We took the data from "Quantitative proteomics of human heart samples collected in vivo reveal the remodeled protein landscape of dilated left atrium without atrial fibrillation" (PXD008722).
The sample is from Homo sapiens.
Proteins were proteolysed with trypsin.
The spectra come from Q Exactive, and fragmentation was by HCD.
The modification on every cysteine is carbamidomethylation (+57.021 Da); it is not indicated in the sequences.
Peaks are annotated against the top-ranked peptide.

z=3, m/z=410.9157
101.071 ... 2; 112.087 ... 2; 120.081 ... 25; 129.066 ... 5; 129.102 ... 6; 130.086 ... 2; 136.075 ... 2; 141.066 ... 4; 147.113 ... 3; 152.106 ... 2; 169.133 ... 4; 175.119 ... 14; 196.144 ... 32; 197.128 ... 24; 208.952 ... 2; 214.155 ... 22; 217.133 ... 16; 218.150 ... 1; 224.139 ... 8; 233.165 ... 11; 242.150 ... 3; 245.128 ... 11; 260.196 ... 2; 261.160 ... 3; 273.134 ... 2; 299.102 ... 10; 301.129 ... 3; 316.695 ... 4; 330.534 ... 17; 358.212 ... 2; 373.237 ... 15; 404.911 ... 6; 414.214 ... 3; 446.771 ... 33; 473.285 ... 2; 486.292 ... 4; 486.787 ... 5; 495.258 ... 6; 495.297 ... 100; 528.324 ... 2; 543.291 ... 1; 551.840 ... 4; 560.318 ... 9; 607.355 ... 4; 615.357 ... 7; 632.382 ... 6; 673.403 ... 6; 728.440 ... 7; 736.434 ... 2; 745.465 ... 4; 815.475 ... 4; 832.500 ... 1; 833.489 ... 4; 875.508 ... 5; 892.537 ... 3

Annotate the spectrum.
101.071,a1
112.087,R-NH3 immonium
120.081,F immonium
175.119,y1
214.155,a2
217.133,internal PF-CO
224.139,b2-H2O
233.165,internal FL-CO
242.150,b2
245.128,internal PF
261.160,internal FL
316.695,y5²⁺
330.534,y8³⁺
358.212,internal LPF
373.237,y6²⁺
404.911,precursor-H2O³⁺
446.771,y7²⁺
486.292,y8-H2O²⁺
486.787,y8-NH3²⁺
495.297,y8²⁺
528.324,y4-NH3
551.840,y9²⁺
615.357,y5-NH3
632.382,y5
728.440,y6-NH3
745.465,y6
875.508,y7-NH3
892.537,y7

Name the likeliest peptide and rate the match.
QLPFLSTLRR
Chance of being right: 99%
Other contenders: none